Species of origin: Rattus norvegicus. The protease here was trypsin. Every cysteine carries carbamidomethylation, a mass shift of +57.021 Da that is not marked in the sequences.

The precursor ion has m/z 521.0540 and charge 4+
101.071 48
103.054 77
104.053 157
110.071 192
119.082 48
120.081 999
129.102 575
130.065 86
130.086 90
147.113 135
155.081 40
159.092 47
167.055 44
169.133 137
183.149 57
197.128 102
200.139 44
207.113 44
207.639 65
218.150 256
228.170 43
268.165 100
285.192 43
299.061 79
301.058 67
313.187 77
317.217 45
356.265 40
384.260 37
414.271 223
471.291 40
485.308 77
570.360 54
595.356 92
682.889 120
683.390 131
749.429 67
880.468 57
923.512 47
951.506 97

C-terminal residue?
Lysine [K].

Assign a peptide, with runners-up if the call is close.
1. VKGVVSFPIRVEPGMAPVAK 99%

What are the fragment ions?
Imm-M at 104.053 | Imm-F at 120.081 | y1-H2O at 129.102 | y1-NH3 at 130.086 | y1 at 147.113 | int(PG) at 155.081 | int(PV-CO) at 169.133 | int(PV) at 197.128 | y2-H2O at 200.139 | y4++ at 207.639 | y2 at 218.150 | b2 at 228.170 | b3-NH3 at 268.165 | b3 at 285.192 | y3 at 317.217 | a4 at 356.265 | b4 at 384.260 | y4 at 414.271 | y5 at 485.308 | b6 at 570.360 | int(PIRVE) at 595.356 | y13++ at 682.889 | y13++ M+1 at 683.390

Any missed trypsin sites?
The enzyme failed to cut after K2 and R10, giving a count of 2.

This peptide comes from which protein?
Alpha-1-macroglobulin (A1m, Q63041), residues 519 to 538; number of other genes with the same peptide: 1.

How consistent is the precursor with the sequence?
The calculated value is m/z 521.0540, and the resulting error is +0.1 ppm.